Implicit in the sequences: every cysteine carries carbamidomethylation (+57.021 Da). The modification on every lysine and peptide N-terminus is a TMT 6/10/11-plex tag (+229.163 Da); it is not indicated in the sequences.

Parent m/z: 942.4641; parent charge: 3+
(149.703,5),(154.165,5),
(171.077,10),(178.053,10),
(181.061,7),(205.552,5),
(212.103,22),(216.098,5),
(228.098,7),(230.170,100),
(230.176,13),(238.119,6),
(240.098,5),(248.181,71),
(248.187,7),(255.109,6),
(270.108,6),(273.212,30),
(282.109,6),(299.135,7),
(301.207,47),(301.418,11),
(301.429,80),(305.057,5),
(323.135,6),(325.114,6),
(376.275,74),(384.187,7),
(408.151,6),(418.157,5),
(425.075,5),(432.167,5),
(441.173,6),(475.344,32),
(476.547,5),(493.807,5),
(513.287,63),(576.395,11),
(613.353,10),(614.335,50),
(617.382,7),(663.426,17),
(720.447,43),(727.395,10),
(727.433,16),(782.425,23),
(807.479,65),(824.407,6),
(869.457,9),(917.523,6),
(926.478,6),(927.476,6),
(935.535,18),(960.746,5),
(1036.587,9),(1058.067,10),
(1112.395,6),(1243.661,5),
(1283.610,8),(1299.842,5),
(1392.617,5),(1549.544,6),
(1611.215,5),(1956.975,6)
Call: APN(deam)TPASGANGDGSM(ox)SQTQSGSTVK (prob. 0.98)
PTMs: deamidation on N3 and oxidation on M15
Calculated monoisotopic mass: 2824.3551 Da
Precursor error: +5.4 ppm
Matched intensity: 59%
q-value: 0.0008
Organism: Achromobacter lyticus
Order not shown by the fragments: P2-N3, P5-A6, A9-D12, G13-Q17
Fragment assignments:
376.275: y1 +K
475.344: y2 +V
576.395: y3 +T
663.426: y4 +S
720.447: y5 +G
807.479: y6 +S
935.535: y7 +Q
1036.587: y8 +T
301.207: b1 +A
513.287: b3 +PN(deam)
614.335: b4 +T
782.425: b6 +PA
869.457: b7 +S
926.478: b8 +G
1283.610: b12
917.523: y7-H2O
273.212: a1
216.098: internal SQ
384.187: internal PASGA
230.170: cleaved tag
927.476: b8 13C

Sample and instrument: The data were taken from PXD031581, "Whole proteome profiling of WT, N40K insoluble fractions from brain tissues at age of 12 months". The sample was taken from Mus musculus. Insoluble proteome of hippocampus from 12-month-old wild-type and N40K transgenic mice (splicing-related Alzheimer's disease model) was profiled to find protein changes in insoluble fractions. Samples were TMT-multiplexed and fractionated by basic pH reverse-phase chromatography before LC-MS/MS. Conditions of this sample: run type: fraction series; material: hippocampus; time: 12 months of age; extract: RIPA-insoluble fraction (8 M urea, 2% SDS); tmt mix: wild type and N40K transgenic; fraction: 32. Proteins were cut into peptides with trypsin. Data were collected with HCD fragmentation on Q Exactive HF.